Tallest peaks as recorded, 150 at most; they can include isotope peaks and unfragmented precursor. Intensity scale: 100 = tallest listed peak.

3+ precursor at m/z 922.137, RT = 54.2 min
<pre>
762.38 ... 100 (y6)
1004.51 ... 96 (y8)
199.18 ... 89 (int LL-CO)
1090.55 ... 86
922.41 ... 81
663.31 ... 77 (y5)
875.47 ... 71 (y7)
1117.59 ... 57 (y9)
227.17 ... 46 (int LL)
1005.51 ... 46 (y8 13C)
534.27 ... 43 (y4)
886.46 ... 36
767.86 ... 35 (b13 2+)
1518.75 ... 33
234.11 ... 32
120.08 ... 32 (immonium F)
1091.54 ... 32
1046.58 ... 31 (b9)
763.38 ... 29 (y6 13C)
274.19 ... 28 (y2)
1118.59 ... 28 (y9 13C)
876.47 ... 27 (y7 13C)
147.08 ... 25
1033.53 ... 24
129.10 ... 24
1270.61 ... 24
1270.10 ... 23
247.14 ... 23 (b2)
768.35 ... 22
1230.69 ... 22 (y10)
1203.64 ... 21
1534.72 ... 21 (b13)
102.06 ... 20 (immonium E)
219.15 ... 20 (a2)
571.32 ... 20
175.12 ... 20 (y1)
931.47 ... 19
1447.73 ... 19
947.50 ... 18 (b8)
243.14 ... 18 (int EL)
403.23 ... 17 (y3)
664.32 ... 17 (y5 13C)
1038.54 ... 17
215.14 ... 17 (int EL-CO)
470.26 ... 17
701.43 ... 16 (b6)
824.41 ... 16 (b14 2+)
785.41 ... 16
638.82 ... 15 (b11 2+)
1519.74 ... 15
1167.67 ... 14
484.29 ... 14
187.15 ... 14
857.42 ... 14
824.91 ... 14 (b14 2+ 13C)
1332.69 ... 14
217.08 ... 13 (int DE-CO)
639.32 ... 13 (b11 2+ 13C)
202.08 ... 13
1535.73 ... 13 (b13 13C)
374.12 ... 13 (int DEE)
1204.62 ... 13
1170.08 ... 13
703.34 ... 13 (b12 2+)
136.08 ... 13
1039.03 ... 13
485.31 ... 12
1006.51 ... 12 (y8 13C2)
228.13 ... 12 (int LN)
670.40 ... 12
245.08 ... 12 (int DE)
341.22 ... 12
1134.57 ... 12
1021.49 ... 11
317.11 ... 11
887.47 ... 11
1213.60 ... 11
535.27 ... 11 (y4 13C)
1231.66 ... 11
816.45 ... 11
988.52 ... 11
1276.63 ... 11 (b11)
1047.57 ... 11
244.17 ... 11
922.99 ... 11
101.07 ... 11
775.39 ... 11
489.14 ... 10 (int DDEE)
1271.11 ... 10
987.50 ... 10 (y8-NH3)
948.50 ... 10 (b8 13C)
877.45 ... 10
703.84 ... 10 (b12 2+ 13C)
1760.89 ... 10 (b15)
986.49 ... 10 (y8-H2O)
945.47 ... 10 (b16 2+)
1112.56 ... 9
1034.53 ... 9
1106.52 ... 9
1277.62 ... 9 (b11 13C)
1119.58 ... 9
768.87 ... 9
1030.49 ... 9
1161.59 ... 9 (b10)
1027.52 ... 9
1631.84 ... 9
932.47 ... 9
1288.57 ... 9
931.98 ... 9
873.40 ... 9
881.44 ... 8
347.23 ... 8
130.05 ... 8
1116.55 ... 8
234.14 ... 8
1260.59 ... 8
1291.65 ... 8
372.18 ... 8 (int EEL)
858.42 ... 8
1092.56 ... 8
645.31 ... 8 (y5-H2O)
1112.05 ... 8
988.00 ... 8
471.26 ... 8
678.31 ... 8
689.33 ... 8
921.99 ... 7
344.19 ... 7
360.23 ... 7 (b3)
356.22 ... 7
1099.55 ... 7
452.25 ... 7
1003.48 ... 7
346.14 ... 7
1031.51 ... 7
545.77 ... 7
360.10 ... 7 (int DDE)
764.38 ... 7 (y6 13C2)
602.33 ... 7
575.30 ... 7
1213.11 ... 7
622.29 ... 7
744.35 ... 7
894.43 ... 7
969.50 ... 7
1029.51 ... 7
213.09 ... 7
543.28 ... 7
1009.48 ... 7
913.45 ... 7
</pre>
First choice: VFLNKVDMVDDEELLELVEMEVR
Chance of being right: 99%
Elemental formula: C121H198N28O41S2; Monoisotopic mass: 2763.3711 Da; Explained intensity: 51%; Protein's organism: Cellulophaga lytica; Observed mass: 2763.389 Da; Cleavage: one end was not made by the enzyme

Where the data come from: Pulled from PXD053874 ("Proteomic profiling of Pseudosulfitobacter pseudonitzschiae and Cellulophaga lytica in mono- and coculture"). Species in the dataset: Cellulophaga lytica and Pseudosulfitobacter pseudonitzschiae. Experimental condition: material: cells from agar colonies; medium: RMAR agar (1.2% agar). Protein cleavage by trypsin. Instrument used: Orbitrap Exploris 480. Fragmentation used: HCD.